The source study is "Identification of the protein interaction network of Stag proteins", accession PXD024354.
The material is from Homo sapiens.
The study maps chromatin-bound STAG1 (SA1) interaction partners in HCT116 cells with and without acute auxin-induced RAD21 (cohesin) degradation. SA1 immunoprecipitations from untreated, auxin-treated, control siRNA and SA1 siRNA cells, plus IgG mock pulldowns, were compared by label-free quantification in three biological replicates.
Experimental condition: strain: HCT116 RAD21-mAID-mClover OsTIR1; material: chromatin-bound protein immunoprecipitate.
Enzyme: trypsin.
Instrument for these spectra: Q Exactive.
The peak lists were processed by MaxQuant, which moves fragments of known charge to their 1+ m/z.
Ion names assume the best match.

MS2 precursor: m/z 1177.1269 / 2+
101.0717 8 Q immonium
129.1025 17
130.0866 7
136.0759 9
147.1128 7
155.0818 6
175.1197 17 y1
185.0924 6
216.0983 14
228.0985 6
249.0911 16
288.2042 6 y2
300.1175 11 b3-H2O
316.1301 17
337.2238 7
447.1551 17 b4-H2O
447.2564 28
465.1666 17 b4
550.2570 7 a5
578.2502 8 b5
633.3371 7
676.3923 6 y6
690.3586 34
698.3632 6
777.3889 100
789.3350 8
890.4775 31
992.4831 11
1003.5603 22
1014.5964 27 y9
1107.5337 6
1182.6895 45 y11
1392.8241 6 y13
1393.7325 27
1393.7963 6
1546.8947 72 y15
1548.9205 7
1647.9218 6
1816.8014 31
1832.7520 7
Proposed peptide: TDTM(ox)IQTPGPLPAPQLTSTVLR [very likely, 90%]
Modifications: oxidation on M4; Calculated monoisotopic mass: 2352.2359 Da; Mass error: +1.4 ppm; Bonds covered: 9 of 21; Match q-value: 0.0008; Source protein: Cohesin subunit SA-1 (STAG1, Q8WVM7); Organism: Homo sapiens; Measured neutral mass: 2352.239 Da